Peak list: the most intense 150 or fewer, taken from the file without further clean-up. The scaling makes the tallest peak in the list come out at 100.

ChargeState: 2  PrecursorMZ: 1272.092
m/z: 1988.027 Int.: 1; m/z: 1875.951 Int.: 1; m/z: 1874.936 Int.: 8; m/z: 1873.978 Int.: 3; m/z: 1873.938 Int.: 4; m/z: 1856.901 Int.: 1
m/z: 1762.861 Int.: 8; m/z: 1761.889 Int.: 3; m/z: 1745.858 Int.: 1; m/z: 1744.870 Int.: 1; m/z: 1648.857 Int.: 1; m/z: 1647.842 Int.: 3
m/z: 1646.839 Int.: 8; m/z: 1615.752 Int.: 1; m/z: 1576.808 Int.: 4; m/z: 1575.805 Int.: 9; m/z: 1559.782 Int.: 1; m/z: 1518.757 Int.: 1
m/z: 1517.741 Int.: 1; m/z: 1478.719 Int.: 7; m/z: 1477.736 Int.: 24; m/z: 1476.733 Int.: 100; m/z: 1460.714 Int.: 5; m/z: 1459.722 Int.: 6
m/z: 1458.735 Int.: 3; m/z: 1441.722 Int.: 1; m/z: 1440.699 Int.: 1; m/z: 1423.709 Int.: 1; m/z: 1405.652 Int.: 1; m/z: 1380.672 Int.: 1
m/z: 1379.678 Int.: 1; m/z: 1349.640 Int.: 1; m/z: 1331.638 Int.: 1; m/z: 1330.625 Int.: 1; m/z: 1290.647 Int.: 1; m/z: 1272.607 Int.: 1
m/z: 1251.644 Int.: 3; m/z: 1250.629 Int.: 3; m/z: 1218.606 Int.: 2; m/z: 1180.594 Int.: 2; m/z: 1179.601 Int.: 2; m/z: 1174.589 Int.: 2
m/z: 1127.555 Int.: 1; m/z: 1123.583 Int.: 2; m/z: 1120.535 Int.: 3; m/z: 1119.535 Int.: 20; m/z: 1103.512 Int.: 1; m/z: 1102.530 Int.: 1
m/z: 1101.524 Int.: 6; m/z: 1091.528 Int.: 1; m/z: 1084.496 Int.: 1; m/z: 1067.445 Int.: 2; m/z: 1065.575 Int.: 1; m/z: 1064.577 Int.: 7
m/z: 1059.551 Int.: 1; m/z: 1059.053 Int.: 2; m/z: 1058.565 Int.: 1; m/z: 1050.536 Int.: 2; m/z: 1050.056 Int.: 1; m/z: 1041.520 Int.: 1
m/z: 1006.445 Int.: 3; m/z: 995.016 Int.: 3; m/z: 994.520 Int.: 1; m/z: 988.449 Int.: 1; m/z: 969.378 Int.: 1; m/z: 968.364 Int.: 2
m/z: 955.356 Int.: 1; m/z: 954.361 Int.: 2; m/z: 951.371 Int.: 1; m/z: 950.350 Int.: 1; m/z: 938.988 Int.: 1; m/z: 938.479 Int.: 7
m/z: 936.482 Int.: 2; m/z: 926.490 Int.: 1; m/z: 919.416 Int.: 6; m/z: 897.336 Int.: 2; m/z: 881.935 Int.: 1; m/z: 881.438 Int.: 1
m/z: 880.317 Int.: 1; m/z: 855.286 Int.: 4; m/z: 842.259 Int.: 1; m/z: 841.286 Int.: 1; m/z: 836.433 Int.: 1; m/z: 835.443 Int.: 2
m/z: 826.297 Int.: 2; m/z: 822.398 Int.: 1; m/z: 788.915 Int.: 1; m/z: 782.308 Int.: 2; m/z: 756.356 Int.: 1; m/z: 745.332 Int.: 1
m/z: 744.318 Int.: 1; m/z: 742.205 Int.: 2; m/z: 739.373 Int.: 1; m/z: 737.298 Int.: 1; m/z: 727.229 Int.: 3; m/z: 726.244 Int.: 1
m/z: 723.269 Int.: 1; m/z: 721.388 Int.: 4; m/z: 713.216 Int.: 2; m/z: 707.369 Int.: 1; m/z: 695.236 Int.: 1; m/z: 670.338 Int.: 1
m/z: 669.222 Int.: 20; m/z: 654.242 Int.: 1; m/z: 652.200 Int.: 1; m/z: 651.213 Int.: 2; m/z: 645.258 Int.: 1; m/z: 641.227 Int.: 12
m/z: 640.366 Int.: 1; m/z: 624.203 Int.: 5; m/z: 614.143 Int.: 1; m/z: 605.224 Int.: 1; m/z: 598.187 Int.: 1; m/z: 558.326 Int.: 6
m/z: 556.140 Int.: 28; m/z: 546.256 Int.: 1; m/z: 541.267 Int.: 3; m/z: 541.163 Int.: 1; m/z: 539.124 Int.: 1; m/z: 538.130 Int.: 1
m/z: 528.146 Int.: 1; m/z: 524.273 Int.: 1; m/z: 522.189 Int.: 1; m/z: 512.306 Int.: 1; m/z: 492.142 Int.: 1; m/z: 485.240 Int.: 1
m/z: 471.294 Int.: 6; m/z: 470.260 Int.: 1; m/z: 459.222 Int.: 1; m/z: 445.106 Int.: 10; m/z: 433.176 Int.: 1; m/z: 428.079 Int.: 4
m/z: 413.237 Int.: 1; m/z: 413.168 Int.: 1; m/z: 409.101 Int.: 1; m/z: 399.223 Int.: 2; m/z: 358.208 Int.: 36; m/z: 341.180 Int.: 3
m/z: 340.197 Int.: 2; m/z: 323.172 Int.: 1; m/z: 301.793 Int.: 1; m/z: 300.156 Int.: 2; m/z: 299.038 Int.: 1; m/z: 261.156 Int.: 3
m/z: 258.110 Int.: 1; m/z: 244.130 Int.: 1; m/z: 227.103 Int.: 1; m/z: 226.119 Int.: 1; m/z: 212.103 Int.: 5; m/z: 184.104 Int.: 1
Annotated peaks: y2 261.156; y3 358.208; y4 471.294; y5 558.326; y6 721.388; y8 936.482; y9 1064.577; y10 1179.601; y11 1250.629; y12 1379.678; y13 1476.733; y14 1575.805; y15 1646.839; y16 1761.889; y16^2 881.438; y17 1874.936; y18 1988.027; y18^2 994.520; b2 299.038; b3 428.079; b4 556.140; b5 669.222; b6 782.308; b7 897.336; b8 968.364; b9 1067.445; y2-17 244.130; y3-18 340.197; y3-17 341.180; y13-18 1458.735; y13-17 1459.722; b4-64 492.142; b4-18 538.130; b5-64 605.224; b5-18 651.213; b5-17 652.200; b7-17 880.317; a4 528.146; a5 641.227; int. PN 212.103; int. PE 227.103; int. EQ 258.110; int. LDA 300.156; int. LDAV 399.223; int. C[+47.9847]EQ 409.101; int. PEAD 413.168; int. DKTN 459.222; int. QILD 470.260; int. C[+47.9847]EQI 522.189; int. PEADK 541.267; y9 isotope 1065.575; y10 isotope 1180.594; y12 isotope 1380.672; y13-17 isotope 1460.714; y13 isotope 1477.736; y14 isotope 1576.808; y15 isotope 1647.842; y15 2nd isotope 1648.857; y17 isotope 1875.951
Putative peptide: M[+15.9949]C[+47.9847]EQILDAVPEADKTNYSLPNK (prob. 0.90)
Mods: oxidation on M1 and trioxidation on C2
Share of listed intensity explained: 68%
Cleavages seen: 18 of 21
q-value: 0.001
From protein: Uricase (SMACR_02127, A0A8S8ZWE1)
Position in protein: 247-268
Species: Sordaria macrospora

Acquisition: Organism(s): Sordaria macrospora. Conditions of this sample: strain: R19027 (wild type); genotype: wild type; genome: PRJNA391581; material: mycelium; time: 7 days; medium: BMM liquid medium; method: trypsin digestion, pH 8. Digestion: trypsin.